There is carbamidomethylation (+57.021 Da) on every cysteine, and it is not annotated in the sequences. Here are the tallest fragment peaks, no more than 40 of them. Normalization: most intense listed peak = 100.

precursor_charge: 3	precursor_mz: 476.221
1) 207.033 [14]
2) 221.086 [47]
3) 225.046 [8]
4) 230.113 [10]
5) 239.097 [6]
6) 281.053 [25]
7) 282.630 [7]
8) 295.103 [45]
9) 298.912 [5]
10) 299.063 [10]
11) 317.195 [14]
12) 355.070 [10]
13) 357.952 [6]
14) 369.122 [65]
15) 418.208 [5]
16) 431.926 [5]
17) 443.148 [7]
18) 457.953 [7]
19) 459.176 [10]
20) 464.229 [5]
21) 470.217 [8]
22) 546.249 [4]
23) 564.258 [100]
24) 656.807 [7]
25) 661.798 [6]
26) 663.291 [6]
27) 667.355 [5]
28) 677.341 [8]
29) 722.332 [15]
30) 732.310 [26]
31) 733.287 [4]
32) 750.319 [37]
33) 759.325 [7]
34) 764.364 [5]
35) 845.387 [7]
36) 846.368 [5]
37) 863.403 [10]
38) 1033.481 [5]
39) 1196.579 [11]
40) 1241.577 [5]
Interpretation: NAAHGPDSLSCAAR (99%)
Explained intensity: 44% | Bonds covered: 7 of 13
What each peak is: y5^2+ (282.630), y3 (317.195), prec-H2O^3+ (470.217), y5-H2O (546.249), y5 (564.258), y13^2+ (656.807), b7 (663.291), y6 (677.341), b8-H2O (732.310), b8-NH3 (733.287), b8 (750.319), y7 (764.364), b9-H2O (845.387), b9-NH3 (846.368), b9 (863.403), y10 (1033.481), y12 (1241.577)

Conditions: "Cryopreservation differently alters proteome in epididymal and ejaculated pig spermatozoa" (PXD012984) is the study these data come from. The biological source of the sample is Sus scrofa domesticus. The sample: material: spermatozoa. The sample was digested using trypsin. Note that the instrument was TripleTOF 5600.